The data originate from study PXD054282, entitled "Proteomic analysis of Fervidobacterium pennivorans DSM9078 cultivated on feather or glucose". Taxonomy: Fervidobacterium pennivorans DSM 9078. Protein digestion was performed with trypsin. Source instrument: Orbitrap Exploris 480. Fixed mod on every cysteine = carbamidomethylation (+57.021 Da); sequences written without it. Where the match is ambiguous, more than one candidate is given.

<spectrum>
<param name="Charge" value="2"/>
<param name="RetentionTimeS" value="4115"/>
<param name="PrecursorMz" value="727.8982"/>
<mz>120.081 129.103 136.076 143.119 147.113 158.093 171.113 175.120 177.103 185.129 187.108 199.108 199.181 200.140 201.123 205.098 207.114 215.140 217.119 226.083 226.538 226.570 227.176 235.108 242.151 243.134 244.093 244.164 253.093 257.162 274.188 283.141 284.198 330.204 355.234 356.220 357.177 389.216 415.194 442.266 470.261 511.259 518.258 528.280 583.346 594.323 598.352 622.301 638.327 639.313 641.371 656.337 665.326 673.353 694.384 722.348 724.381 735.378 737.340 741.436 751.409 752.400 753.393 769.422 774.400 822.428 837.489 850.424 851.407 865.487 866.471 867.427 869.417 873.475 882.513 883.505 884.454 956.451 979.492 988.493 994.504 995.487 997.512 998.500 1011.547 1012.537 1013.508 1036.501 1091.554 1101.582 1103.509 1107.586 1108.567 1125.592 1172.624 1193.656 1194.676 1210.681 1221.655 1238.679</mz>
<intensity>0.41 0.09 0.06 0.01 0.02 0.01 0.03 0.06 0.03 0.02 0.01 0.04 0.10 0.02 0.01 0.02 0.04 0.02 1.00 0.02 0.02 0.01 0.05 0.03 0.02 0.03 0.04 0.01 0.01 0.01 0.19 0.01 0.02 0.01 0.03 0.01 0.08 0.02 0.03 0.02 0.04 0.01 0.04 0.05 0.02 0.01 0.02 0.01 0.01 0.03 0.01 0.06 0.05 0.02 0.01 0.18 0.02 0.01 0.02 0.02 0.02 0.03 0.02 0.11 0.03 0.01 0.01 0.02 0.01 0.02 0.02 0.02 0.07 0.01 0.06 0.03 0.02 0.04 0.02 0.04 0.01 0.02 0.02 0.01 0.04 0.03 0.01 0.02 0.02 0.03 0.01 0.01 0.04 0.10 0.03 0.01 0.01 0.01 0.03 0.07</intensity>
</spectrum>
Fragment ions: 217.119 y2, 769.422 b7, 1125.592 b10, 357.177 internal DIQ, 1238.679 b11, 656.337 b6, 882.513 b8, 528.280 b5, 470.261 internal DIQI, 199.108 y2-H2O, 1108.567 b10-NH3, 1011.547 b9, 752.400 b7-NH3, 415.194 b4, 355.234 internal IQI, 639.313 b6-NH3, 1221.655 b11-NH3, 865.487 b8-NH3, 751.409 b7-H2O, 638.327 b6-H2O, 1210.681 a11, 330.204 y3, 1107.586 b10-H2O, 356.220 internal IIE, 283.141 b3-NH3
Peptide: GNKDIQIIENIPT, 99%
PTMs: none; Molecular formula: C63H107N17O22; Theoretical neutral mass: 1453.7777 Da; Precursor mass error: +2.9 ppm; Matched intensity: 43%; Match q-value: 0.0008; Measured neutral mass: 1453.782 Da